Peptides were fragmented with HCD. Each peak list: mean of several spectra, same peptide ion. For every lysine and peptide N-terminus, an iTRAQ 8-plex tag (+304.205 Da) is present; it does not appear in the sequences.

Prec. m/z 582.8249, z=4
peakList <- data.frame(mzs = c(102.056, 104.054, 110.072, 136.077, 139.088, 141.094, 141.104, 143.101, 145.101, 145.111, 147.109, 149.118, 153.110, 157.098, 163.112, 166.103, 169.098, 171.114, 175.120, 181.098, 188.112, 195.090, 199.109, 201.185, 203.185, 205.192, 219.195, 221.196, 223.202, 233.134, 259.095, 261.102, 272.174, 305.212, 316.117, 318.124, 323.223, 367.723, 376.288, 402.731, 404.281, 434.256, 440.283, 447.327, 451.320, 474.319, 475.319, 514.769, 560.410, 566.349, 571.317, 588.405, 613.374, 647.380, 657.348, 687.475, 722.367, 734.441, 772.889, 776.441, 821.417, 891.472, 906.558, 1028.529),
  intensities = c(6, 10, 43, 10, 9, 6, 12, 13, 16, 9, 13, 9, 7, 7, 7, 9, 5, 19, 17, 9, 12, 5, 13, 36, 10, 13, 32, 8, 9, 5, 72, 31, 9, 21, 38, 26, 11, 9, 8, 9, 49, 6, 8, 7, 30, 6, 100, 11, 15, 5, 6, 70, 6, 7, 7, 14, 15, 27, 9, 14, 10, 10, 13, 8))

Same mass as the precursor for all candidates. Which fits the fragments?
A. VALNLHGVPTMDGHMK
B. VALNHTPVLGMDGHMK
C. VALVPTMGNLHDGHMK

Option C, VALVPTMGNLHDGHMK.

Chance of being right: 99%
Ion assignments: 451.320 = y1 | 776.441 = y4 | 891.472 = y5 | 1028.529 = y6 | 514.769 = y6^2 | 571.317 = y7^2 | 722.367 = y10^2 | 772.889 = y11^2 | 821.417 = y12^2 | 404.281 = b1 | 475.319 = b2 | 588.405 = b3 | 687.475 = b4 | 376.288 = a1 | 447.327 = a2 | 560.410 = a3 | 171.114 = PT-CO internal | 181.098 = PT-H2O internal | 195.090 = GH internal | 199.109 = PT internal | 104.054 = M immonium | 110.072 = H immonium | 305.212 = cleaved tag